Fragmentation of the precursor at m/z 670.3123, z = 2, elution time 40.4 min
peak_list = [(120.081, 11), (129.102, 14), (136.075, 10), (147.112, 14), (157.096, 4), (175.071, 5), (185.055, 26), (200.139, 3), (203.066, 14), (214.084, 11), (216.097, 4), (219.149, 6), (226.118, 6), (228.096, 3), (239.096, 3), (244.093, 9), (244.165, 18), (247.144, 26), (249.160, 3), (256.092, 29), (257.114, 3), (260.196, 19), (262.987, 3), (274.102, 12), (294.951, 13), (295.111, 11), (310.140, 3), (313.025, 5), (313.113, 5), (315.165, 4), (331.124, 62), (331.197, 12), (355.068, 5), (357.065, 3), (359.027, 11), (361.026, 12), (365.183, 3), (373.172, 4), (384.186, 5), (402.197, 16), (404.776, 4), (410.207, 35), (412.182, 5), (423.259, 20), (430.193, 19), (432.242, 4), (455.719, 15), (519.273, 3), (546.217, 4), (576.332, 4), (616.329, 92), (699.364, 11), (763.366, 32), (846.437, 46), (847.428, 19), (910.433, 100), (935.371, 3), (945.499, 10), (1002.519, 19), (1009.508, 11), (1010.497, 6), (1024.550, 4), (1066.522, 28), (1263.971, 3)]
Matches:
1) DSAGVFM[+15.9949]PSTSPK (prob. 0.99)
Molecular formula: C57H90N14O21S | Calculated mass: 1338.6126 Da | Matched intensity: 75% | Bond coverage: 11 of 12 | From protein: Odontogenic ameloblast-associated protein (ODAM, A1E959) | Species: Homo sapiens | Observed mass: 1338.610 Da | Residues the ladder does not order: D1-S2
Fragment annotation: 120.081 [Imm-F]; 129.102 [y1-H2O]; 147.112 [y1]; 157.096 [int(GV)]; 175.071 [a2]; 185.055 [b2-H2O]; 203.066 [b2]; 216.097 [int(SAG)]; 219.149 [int(VF-CO)]; 244.165 [y2]; 247.144 [int(VF)]; 256.092 [b3-H2O]; 274.102 [b3]; 295.111 [int(FM[+15.9949])]; 313.113 [b4-H2O]; 315.165 [int(SAGV)]; 331.124 [b4]; 331.197 [y3]; 373.172 [int(PSTS)]; 402.197 [a5]; 412.182 [b5-H2O]; 430.193 [b5]; 432.242 [y4]; 455.719 [y8++]; 519.273 [y5]; 616.329 [y6]; 699.364 [y7-CH4SO]; 763.366 [y7]; 846.437 [y8-CH4SO]; 910.433 [y8]; 945.499 [y9-CH4SO]; 1002.519 [y10-CH4SO]; 1009.508 [y9]; 1066.522 [y10]

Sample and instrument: The sample under study is from Homo sapiens. Fragmentation = HCD.